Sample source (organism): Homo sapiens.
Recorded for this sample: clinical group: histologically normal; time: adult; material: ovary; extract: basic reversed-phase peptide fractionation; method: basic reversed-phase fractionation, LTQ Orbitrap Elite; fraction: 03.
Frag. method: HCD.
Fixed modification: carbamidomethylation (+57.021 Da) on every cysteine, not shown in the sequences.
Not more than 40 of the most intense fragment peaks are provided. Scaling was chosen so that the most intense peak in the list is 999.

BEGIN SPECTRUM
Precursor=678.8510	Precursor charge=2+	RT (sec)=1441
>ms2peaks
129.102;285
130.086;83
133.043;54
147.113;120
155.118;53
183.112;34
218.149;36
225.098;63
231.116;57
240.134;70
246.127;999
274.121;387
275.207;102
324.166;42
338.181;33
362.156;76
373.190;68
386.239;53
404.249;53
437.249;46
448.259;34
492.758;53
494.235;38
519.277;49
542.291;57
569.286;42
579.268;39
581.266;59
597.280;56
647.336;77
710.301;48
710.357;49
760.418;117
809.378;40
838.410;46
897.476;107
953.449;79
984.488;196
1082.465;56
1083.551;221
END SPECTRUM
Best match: CIVSHLQDEKK
How sure: 99%
Elemental formula: C57H97N17O19S
Theoretical neutral mass: 1355.6867 Da
Share of listed intensity explained: 75%
Backbone bonds with an ion: 9 of 10
From protein: Laminin subunit beta-2 (LAMB2, P55268)
Protein's organism: Homo sapiens
Measured neutral mass: 1355.687 Da
Residues whose order the peaks leave open: C1-I2
Peak assignments: 129.10 [y1-H2O] | 130.09 [y1-NH3] | 133.04 [a1] | 147.11 [y1] | 225.10 [SH internal] | 246.13 [a2] | 274.12 [b2] | 275.21 [y2] | 324.17 [VSH internal] | 338.18 [SHL internal] | 373.19 [b3] | 386.24 [y3-H2O] | 404.25 [y3] | 437.25 [IVSH internal] | 492.76 [y8++] | 494.24 [HLQD internal] | 519.28 [y4] | 542.29 [y9++] | 569.29 [a5] | 579.27 [b5-H2O] | 597.28 [b5] | 647.34 [y5] | 710.36 [b6] | 760.42 [y6] | 897.48 [y7] | 953.45 [b8]